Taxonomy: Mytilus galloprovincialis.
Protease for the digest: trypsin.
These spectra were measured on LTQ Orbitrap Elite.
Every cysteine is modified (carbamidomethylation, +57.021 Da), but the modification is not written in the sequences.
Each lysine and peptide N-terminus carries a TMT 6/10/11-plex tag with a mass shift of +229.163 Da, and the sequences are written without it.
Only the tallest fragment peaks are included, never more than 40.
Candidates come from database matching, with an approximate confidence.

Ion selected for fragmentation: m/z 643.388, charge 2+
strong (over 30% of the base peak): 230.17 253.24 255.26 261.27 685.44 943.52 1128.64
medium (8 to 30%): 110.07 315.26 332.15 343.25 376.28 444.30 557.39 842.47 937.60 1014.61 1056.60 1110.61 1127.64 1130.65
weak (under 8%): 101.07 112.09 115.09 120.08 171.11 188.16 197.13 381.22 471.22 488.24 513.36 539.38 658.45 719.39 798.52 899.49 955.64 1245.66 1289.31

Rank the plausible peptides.
ITLQIRPTD 99%

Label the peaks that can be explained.
ion	m/z
y3	332.15
y4	488.24
y7	842.47
y8	943.52
b1	343.25
b2	444.30
b3	557.39
b4	685.44
y4-NH3	471.22
b3-H2O	539.38
b6-NH3	937.60
a1	315.26
immonium Q	101.07
immonium R-NH3	112.09
cleaved tag	230.17

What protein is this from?
Centriolar protein POC1 (MGAL_10B091390, A0A8B6GCW0), residues 465 to 473.

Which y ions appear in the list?
y3, y4, y7 and y8.

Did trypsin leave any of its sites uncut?
No.